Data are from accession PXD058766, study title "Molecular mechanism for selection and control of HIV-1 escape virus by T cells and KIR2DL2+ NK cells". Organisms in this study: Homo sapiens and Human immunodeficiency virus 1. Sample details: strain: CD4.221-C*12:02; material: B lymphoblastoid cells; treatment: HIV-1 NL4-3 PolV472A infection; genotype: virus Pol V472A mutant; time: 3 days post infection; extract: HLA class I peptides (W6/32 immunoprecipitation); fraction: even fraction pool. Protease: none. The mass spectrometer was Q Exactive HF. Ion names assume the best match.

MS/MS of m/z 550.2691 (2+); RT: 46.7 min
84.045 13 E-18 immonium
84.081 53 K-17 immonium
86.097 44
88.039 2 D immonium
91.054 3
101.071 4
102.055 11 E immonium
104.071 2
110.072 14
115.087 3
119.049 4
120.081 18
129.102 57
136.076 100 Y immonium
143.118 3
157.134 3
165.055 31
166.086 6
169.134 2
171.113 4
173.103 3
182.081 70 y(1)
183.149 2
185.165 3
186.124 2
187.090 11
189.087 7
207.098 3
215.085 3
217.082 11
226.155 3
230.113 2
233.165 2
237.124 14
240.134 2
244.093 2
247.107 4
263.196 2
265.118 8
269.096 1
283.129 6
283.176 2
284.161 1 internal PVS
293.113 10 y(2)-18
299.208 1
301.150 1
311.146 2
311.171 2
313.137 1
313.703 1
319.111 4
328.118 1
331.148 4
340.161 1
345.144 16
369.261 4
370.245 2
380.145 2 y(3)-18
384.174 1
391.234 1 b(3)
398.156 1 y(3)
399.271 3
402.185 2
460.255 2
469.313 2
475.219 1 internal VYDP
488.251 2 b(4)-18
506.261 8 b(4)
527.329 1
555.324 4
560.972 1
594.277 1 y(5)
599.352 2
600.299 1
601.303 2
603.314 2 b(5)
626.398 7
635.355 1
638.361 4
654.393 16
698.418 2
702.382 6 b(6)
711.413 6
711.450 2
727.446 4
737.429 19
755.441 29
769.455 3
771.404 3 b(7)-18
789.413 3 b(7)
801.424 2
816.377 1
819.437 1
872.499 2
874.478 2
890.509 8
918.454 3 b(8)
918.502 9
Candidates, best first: {"KVYDPVSEY": "confident, 99%"}
Mods: none | Chemical formula: C51H74N10O17 | Calculated monoisotopic mass: 1098.5233 Da | Mass error: +0.3 ppm | Matched intensity: 38% | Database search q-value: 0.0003 | Protein: Phosphatidylinositol-3-phosphate phosphatase MTMR1 (MTMR1, Q13613) | Location: 228-236 | Taxon: Homo sapiens | Neutral mass: 1098.524 Da